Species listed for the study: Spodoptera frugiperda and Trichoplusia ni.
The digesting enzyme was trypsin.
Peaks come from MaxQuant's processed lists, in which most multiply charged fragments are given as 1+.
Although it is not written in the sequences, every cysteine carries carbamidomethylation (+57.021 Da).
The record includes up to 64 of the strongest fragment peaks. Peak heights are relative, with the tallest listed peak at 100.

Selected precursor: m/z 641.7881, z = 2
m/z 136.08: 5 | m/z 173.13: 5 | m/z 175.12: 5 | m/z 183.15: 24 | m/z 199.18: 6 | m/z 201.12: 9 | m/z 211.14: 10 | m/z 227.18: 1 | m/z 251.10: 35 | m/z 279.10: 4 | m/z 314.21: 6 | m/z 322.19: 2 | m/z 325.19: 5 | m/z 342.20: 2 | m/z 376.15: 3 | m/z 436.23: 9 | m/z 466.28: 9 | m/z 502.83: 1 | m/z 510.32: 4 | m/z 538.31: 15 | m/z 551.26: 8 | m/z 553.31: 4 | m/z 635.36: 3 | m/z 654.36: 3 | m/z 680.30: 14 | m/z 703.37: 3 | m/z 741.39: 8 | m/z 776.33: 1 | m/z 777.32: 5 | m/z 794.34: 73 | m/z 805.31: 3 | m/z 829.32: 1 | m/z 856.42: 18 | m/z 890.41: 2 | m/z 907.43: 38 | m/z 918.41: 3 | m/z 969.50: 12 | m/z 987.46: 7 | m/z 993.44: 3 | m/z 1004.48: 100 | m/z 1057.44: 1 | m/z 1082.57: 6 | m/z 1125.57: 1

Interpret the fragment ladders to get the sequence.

The 2+ precursor at m/z 641.7881 corresponds to a neutral mass of 1281.562 Da.

Starting from water plus a proton (19.018), the y series reads from the C-terminus:
y1 175.12: +156.10 = R
y2 322.19: +147.07 = F
y3 436.23: +114.04 = N
y4 551.26: +115.03 = D
y5 680.30: +129.04 = E
y6 794.34: +114.04 = N
y7 907.43: +113.09 = L/I
y8 1004.48: +97.05 = P
Last y ion to MH+: 278.09 = tentatively D + Y, or F + M, or M + M(+15.99), order unknown

b ladder, read from the N-terminal end, beginning with a proton (1.007):
b2 279.10: +278.09 = tentatively D + Y, or F + M, or M + M(+15.99), order unknown
b3 376.15: +97.05 = P

So far the sequence reads [278.09]PLNEDNFR, with masses in place of the unread parts. Mass does not tell L from I, so L stands for either.

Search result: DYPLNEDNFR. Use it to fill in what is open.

278.09 = DY (calculated 278.090)
The whole peptide comes to 1281.563 Da, against 1281.562 measured.

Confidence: high
Ion assignments: 136.08 (Imm-Y), 175.12 (y1), 183.15 (int. PL-CO), 211.14 (int. PL), 251.10 (a2), 279.10 (b2), 322.19 (y2), 325.19 (int. PLN), 376.15 (b3), 436.23 (y3), 551.26 (y4), 680.30 (y5), 776.33 (y6-H2O), 777.32 (y6-NH3), 794.34 (y6), 890.41 (y7-NH3), 907.43 (y7), 987.46 (y8-NH3), 1004.48 (y8)